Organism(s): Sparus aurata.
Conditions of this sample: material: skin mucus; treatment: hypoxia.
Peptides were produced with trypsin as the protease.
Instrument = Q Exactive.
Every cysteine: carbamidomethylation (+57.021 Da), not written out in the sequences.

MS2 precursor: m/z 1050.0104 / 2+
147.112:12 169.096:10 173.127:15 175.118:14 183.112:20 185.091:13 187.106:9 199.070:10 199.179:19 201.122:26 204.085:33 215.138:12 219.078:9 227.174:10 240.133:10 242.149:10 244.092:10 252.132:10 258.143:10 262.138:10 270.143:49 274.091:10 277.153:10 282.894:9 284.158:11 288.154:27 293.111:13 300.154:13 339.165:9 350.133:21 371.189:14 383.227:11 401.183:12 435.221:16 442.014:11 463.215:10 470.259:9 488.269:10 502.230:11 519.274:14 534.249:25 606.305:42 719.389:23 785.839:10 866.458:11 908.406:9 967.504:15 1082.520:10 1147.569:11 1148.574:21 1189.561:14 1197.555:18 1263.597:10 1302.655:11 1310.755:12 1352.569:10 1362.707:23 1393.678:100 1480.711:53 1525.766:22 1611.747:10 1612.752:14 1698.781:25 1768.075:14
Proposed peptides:
1) VTSLSMSPVDDTFISGSLDK - 99%
Modified residues: none | Elemental formula: C90H147N21O34S | Monoisotopic mass: 2098.0140 Da | Backbone bonds with an ion: 15 of 19 | From protein: Twinfilin (WDR82, A0A671W8W7) | Location: 110-129 | Species: Sparus aurata
Annotated peaks:
ion	m/z
y1	147.112
a2	173.127
b2-H2O	183.112
SP internal	185.091
b2	201.122
SM internal	219.078
ISG-H2O internal	240.133
ISG internal	258.143
y2	262.138
b3-H2O	270.143
SPV internal	284.158
b3	288.154
b4-H2O	383.227
b5-H2O	470.259
b5	488.269
y5	519.274
y6	606.305
y7	719.389
y8	866.458
y9	967.504
y10	1082.520
y11	1197.555
y13	1393.678
y14	1480.711
y15	1611.747
y15 M+1	1612.752
y16	1698.781